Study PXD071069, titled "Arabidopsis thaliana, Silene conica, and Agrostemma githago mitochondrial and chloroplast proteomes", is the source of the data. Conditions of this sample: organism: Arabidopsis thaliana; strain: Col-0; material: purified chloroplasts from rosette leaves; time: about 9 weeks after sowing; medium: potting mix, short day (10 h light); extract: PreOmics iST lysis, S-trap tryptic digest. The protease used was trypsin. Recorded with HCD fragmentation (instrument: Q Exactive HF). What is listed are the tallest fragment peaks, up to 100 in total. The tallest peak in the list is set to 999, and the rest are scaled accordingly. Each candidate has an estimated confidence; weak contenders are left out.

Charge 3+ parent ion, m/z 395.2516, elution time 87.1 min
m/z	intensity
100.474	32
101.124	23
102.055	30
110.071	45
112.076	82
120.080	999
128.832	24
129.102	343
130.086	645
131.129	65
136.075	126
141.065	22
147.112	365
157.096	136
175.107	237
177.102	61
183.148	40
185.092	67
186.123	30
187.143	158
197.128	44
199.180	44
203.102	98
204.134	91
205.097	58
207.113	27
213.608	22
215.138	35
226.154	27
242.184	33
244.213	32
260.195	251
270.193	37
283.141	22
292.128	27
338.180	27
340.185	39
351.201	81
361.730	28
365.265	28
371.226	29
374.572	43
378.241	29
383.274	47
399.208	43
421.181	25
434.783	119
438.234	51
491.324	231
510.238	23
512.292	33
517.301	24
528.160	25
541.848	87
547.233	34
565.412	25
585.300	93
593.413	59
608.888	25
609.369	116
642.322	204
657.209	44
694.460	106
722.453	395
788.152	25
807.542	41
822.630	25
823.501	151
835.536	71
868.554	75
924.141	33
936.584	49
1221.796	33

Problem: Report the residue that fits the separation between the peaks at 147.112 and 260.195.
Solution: The difference is 113.083, which corresponds to leucine or isoleucine (L/I), residue mass 113.084.

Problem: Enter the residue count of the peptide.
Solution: 10 residues.

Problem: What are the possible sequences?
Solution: TTLLRPIELK, high, 99%

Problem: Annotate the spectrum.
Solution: {"y1 +K": 147.11, "y2 +L": 260.20, "y6^2": 378.24, "y7 +L": 868.55, "y7^2": 434.78, "y8^2 +L": 491.32, "y9^2 +T": 541.85, "b2 +TT": 203.10, "y1-H2O": 129.10, "y1-NH3": 130.09, "y2-H2O": 242.18, "y3-H2O": 371.23, "b2-H2O": 185.09, "a2": 175.11, "internal PIE": 340.19, "internal LLR": 383.27, "imm(E)": 102.06}

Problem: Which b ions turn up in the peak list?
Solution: b2.

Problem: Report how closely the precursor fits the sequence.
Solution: Compared with the calculated m/z (395.2518), the error amounts to -0.5 ppm.

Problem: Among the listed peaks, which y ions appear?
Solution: y1, y2, y6, y7, y8 and y9.

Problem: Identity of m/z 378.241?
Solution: Peak m/z 378.241 -> y6^2: the last 6 residues (RPIELK), charge 2+.